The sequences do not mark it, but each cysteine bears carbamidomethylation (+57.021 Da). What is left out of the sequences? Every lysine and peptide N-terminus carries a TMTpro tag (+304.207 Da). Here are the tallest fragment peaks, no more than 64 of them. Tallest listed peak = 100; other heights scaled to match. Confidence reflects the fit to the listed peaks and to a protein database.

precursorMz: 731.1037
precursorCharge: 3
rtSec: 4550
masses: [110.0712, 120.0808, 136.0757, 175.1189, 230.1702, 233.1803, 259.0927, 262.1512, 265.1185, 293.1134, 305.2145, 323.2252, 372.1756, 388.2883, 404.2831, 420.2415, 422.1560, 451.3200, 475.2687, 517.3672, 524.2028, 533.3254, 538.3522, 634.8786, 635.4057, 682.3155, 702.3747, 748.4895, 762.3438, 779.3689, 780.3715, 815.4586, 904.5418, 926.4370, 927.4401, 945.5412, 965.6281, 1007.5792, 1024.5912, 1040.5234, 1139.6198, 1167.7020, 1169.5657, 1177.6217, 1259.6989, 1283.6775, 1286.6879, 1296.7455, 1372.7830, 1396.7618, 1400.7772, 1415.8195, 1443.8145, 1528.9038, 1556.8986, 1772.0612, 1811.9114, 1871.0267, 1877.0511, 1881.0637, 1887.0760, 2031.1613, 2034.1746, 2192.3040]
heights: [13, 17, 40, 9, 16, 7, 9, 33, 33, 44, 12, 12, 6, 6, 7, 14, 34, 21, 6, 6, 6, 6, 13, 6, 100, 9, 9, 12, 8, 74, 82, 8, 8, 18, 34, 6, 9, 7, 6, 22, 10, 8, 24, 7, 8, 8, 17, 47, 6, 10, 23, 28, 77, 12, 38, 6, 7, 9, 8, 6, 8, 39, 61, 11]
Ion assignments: 451.3200 -> y1 +K, 538.3522 -> y2 +S, 635.4057 -> y3 +P, 748.4895 -> y4 +I, 1024.5912 -> y6 +EF, 1772.0612 -> y9 +IKW(ox), 420.2415 -> b1 +D, 533.3254 -> b2 +I, 965.6281 -> b3 +K, 1167.7020 -> b4 +W(ox), 1296.7455 -> b5 +E, 1443.8145 -> b6 +F, 1556.8986 -> b7 +I, 1007.5792 -> y6-NH3, 1415.8195 -> a6, 1528.9038 -> a7, 120.0808 -> imm. F, 305.2145 -> tag ion
Likeliest peptide: DIKW(ox)EFIPSK, probability 0.90
Modified residues: oxidation on W4; Intensity explained: 34%; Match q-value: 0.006; Protein: V-type proton ATPase catalytic subunit A (Atp6v1a, A0A1W2Q641); Location: 176-185; Stretches of unproven order: none

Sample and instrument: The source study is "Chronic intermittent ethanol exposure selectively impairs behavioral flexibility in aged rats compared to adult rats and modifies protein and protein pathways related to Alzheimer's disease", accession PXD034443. The sample was prepared from Rattus norvegicus. Peptides were generated by digestion with trypsin. Data were collected on Q Exactive HF.